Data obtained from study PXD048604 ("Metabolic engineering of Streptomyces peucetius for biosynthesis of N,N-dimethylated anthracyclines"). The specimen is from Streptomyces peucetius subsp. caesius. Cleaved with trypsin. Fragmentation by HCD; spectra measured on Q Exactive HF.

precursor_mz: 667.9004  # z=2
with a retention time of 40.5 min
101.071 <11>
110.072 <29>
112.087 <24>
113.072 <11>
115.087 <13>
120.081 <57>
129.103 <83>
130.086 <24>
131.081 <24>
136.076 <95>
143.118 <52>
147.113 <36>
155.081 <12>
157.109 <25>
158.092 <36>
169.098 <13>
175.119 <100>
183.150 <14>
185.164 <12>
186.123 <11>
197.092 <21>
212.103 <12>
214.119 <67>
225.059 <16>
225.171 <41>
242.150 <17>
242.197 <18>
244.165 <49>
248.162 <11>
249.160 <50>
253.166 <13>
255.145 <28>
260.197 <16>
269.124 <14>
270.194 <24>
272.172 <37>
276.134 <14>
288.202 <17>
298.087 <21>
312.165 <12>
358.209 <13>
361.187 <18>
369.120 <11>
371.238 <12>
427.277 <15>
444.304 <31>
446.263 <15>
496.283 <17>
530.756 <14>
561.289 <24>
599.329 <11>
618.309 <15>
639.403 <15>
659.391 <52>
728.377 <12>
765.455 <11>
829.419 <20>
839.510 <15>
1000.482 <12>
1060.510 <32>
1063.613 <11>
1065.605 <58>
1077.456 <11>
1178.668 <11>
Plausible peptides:
1. RIPEVVAIAGGPR (99%)
Modifications: none
Share of listed intensity explained: 32%
Precursor neutral mass: 1333.786 Da
Annotation:
ion	m/z
imm(R-NH3)	112.09
y1-H2O	157.11
y1-NH3	158.09
y1	175.12
int. GGP	212.10
int. IAG	242.15
a2	242.20
b2-NH3	253.17
y2-NH3	255.15
b2	270.19
y2	272.17
y3-NH3	312.17
b4	496.28
parent-NH3 2+	659.39
b7	765.46
y9	839.51
b11	1063.61
y11	1065.61
y12	1178.67